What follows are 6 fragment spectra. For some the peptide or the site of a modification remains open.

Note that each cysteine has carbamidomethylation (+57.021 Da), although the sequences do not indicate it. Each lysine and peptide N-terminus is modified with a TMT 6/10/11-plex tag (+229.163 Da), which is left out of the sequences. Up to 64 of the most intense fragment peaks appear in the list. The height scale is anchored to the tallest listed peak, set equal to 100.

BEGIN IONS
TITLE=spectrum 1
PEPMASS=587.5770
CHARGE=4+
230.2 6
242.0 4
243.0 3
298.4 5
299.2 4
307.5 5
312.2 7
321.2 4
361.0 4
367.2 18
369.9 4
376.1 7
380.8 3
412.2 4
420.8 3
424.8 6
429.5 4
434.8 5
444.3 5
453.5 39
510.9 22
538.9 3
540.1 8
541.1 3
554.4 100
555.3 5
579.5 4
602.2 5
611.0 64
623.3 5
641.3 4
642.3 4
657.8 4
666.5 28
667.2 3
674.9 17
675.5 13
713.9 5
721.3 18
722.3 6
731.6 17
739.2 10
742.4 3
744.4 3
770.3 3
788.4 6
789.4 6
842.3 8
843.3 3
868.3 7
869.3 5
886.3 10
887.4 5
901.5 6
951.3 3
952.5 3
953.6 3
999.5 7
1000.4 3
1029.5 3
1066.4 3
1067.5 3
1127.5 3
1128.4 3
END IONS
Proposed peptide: LS(ph)QTFLQLSDGDKK
ID confidence: 98%
Modified residues: phosphorylation on S2; Molecular formula: C93[13C]12H175N21[15N]3O33P; Taxon: Homo sapiens; Measured neutral mass: 2346.279 Da
Interpreted peaks:
- y2++, 367.2
- y1, 376.1
- b2-H3PO4, 412.2
- y4++, 453.5
- y5++, 510.9
- b3-H3PO4, 540.1
- b3-H3PO4 iso1, 541.1
- y6++, 554.4
- y7++, 611.0
- b4-H3PO4, 641.3
- y8++, 674.9
- b4-H2O, 721.3
- b4-H2O iso1, 722.3
- y9++, 731.6
- b4, 739.2
- b5-H3PO4, 788.4
- b5-H2O, 868.3
- b5, 886.3
- b5 iso1, 887.4
- b6-H3PO4, 901.5
- b6, 999.5
- b6 iso1, 1000.4
- b7-H3PO4, 1029.5
- b7, 1127.5

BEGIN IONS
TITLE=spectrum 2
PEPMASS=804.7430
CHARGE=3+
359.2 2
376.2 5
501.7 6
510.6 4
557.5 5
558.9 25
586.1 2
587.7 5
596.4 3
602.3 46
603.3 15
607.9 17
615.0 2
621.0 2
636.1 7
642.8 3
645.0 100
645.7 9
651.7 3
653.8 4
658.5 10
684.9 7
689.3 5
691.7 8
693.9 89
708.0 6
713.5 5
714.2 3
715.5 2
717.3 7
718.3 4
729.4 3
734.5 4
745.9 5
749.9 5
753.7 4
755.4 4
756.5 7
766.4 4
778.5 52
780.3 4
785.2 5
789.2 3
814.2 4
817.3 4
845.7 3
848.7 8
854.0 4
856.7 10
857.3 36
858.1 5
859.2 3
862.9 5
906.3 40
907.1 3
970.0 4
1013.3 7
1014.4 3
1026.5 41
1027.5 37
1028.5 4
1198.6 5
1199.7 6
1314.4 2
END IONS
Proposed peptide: ESEKS(ph)DGDPIVDPEK
ID confidence: 70%
Alternative assignments: ES(ph)EKSDGDPIVDPEK [25%]
Too few site-determining ions to place the modification firmly.
Taxon: Homo sapiens; Measured neutral mass: 2411.207 Da
Interpreted peaks under the best match:
- y1, 376.2
- b6-H3PO4++, 558.9
- y3, 602.3
- y3 iso1, 603.3
- b6++, 607.9
- b8-H3PO4++, 645.0
- b8++, 693.9
- y4, 717.3
- b10-H3PO4++, 749.9
- b11++, 848.7
- b12-H3PO4++, 857.3
- b12++, 906.3
- b14-H3PO4++, 970.0
- y7, 1026.5
- y9, 1198.6

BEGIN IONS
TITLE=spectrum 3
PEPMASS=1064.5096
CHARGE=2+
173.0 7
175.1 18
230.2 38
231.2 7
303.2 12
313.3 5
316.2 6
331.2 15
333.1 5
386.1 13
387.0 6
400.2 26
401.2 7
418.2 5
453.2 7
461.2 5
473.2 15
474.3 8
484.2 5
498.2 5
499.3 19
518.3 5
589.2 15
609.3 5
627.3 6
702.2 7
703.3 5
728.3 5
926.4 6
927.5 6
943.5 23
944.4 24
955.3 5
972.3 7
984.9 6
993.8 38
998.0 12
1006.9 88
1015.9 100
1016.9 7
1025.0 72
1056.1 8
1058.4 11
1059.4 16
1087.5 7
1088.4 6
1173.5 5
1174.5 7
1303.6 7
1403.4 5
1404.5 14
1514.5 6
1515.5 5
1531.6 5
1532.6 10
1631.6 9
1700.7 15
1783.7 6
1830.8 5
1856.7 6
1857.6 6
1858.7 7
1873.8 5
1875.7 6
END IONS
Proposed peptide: TS(ph)VQTEDDQLIAGQSAR
ID confidence: 95%
Modified residues: phosphorylation on S2; Molecular formula: C81[13C]4H144N24[15N]O36P; Measured neutral mass: 2127.005 Da
Interpreted peaks:
- y1, 175.1
- a1, 303.2
- y3-NH3, 316.2
- b1, 331.2
- y3, 333.1
- b2-H3PO4, 400.2
- b2-H3PO4 iso1, 401.2
- y4, 461.2
- b2, 498.2
- b3-H3PO4, 499.3
- y5, 518.3
- y6, 589.2
- b4-H3PO4, 627.3
- b5-H3PO4, 728.3
- a6, 927.5
- y9, 943.5
- b6, 955.3
- prec-H3PO4++, 1015.9
- y10, 1058.4
- b8-H3PO4, 1087.5
- y11, 1173.5
- y14, 1531.6

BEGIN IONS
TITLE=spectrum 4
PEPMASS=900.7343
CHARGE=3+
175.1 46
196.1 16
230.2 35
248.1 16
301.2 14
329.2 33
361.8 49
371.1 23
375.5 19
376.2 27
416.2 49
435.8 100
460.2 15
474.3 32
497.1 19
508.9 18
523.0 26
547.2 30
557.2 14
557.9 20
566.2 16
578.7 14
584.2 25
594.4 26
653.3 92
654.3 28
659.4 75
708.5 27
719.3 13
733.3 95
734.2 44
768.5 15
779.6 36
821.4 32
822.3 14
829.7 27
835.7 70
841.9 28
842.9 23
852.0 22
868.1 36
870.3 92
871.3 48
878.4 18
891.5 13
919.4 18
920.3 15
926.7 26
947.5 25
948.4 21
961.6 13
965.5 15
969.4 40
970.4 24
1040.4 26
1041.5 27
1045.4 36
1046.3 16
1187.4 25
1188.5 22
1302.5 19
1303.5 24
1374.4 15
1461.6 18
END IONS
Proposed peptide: VSPAS(ph)PAGS(ph)PSADFAVHGESLGDR
ID confidence: 90%
Alternative assignments: VSPAS(ph)PAGSPS(ph)ADFAVHGESLGDR [10%]
Too few site-determining ions to place the modification firmly.
Modified residues: phosphorylation on S5 and phosphorylation on S9; Molecular formula: C106[13C]4H173N30[15N]O44P2; Taxon: Homo sapiens; Measured neutral mass: 2699.181 Da
Interpreted peaks under the best match:
- y1, 175.1
- a1, 301.2
- b1, 329.2
- b2, 416.2
- y8++, 435.8
- y4, 460.2
- y5, 547.2
- b4-H2O, 566.2
- b4, 584.2
- y11++, 594.4
- b5-H3PO4, 653.3
- b5-H3PO4 iso1, 654.3
- b13-H3PO4++, 708.5
- y7, 733.3
- y7 iso1, 734.2
- y15++, 779.6
- b7-H3PO4, 821.4
- b7-H3PO4 iso1, 822.3
- prec-H3PO4+++, 868.1
- y8, 870.3
- y8 iso1, 871.3
- b8-H3PO4, 878.4
- y17++, 891.5
- b7, 919.4
- y18++ or y19-H3PO4++, 926.7
- y9, 969.4
- y9 iso1, 970.4
- y10, 1040.4
- b9-H3PO4 or y21-H3PO4++, 1045.4
- y11, 1187.4
- y11 iso1, 1188.5
- y12, 1302.5

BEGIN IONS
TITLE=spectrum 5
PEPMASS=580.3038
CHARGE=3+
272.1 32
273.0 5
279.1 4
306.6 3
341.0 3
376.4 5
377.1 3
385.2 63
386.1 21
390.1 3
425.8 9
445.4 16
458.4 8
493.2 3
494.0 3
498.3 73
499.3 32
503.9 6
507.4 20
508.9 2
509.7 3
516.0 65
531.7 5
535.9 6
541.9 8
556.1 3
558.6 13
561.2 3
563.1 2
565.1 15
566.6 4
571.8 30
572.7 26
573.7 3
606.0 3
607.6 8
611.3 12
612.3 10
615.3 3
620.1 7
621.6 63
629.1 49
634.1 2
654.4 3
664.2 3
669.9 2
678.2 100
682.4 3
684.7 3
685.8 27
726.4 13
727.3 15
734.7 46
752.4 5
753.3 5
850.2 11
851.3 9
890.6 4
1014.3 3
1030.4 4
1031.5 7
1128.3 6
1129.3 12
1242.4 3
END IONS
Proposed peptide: VPS(ph)EGAYDIILPR
ID confidence: 99%
Modified residues: phosphorylation on S3; Molecular formula: C73[13C]4H125N17[15N]O25P; Taxon: Homo sapiens; Measured neutral mass: 1737.890 Da
Interpreted peaks:
- y2, 272.1
- y3, 385.2
- y3 iso1, 386.1
- b6++, 425.8
- y7++, 445.4
- y4, 498.3
- y4 iso1, 499.3
- b7++, 507.4
- b8-H3PO4++, 516.0
- y5, 611.3
- b9++, 621.6
- b10-H3PO4++, 629.1
- b10++, 678.2
- b11-H3PO4++, 685.8
- y6, 726.4
- b11++, 734.7
- b6-H3PO4, 752.4
- b6, 850.2
- b8-H3PO4, 1030.4
- b8, 1128.3

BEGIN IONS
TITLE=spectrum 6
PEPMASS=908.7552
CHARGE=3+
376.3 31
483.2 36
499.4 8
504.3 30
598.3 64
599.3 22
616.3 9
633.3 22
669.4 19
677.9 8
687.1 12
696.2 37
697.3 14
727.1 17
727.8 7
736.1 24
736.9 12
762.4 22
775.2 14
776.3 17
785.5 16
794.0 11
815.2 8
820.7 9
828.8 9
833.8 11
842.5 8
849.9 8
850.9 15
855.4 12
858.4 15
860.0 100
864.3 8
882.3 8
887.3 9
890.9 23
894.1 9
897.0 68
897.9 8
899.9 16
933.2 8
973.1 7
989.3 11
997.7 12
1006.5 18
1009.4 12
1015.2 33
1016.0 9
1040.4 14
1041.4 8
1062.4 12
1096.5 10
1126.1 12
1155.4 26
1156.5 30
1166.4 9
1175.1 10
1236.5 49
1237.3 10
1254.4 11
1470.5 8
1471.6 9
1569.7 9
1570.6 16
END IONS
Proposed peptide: SLS(ph)VPTDSGTTDVDYDEEQK
ID confidence: 65%
Alternative assignments: S(ph)LSVPTDSGTTDVDYDEEQK [30%]
Too few site-determining ions to place the modification firmly.
Taxon: Homo sapiens; Measured neutral mass: 2723.244 Da
Interpreted peaks under the best match:
- y1, 376.3
- b3-H3PO4, 499.4
- y2, 504.3
- b4-H3PO4, 598.3
- b4-H3PO4 iso1, 599.3
- y3-NH3, 616.3
- y3, 633.3
- b11-H2O++, 669.4
- b12-H3PO4++, 687.1
- b4, 696.2
- b4 iso1, 697.3
- y4, 762.4
- b13-H2O++ or b5-NH3, 776.3
- b13++, 785.5
- b14-H3PO4++, 794.0
- y12++, 815.2
- y13++, 858.4
- b16-H3PO4++, 933.2
- b16-H2O++, 973.1
- b17-H3PO4++, 997.7
- b7, 1009.4
- y16++, 1015.2
- y6, 1040.4
- y6 iso1, 1041.4
- b18-H3PO4++, 1062.4
- b8, 1096.5
- b19-H3PO4++, 1126.1
- y7, 1155.4
- b10-H3PO4, 1156.5
- b19++, 1175.1
- b10-H2O or y8-H2O, 1236.5
- b10 or y8, 1254.4
- y10 or b12, 1470.5
- b13, 1569.7

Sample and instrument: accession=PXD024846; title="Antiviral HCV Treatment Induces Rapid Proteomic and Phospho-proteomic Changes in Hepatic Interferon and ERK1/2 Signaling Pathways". Sampled organism(s): Homo sapiens. Analysis was carried out on Orbitrap Fusion. Fragments were measured at unit resolution, so match them within 0.5 m/z.